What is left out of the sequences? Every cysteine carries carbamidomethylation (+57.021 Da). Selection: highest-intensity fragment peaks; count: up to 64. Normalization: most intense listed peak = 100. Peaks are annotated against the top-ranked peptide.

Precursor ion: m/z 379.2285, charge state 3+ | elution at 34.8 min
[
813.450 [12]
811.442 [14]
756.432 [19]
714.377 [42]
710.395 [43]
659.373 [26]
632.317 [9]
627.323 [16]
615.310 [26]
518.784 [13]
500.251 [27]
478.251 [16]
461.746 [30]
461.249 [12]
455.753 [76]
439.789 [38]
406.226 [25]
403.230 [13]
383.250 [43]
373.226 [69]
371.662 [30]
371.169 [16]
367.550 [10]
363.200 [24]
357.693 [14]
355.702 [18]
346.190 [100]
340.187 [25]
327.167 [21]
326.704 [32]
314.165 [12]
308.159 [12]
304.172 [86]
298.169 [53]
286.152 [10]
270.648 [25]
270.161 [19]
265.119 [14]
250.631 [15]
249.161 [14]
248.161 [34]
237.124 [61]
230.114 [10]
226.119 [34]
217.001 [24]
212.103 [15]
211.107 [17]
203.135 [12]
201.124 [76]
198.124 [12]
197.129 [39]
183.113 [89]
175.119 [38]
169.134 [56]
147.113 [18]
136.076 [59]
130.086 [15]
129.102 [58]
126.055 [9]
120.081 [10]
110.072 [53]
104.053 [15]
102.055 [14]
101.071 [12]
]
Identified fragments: 175.119 = y1, 270.161 = y4++, 326.704 = y5++, 383.250 = y6++, 439.789 = y7++, 403.230 = b7++, 101.071 = a1, 230.114 = a2, 373.226 = precursor-H2O+++, 102.055 = immonium E, 110.072 = immonium H
Ranking:
1) QEILLAHRR [99%]
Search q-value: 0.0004 | Source protein: Calcium and integrin-binding protein 1 (Cib1, Q9Z0F4) | Protein's organism: Mus musculus | Neutral mass: 1134.664 Da | Order not shown by the fragments: Q1-E2, A6-H7
Likely co-fragmented peptide: EVPVVHTETK/3 at m/z 380.21, with 147.113 = y1, 248.161 = y2, 478.251 = y4, 615.310 = y5, 714.377 = y6, 813.450 = y7

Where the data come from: Organism of origin: Mus musculus. Conditions of this sample: genotype: wild type; health: healthy. Cleavage enzyme: trypsin. The mass spectrometer used was Q Exactive HF-X, with HCD as the fragmentation method.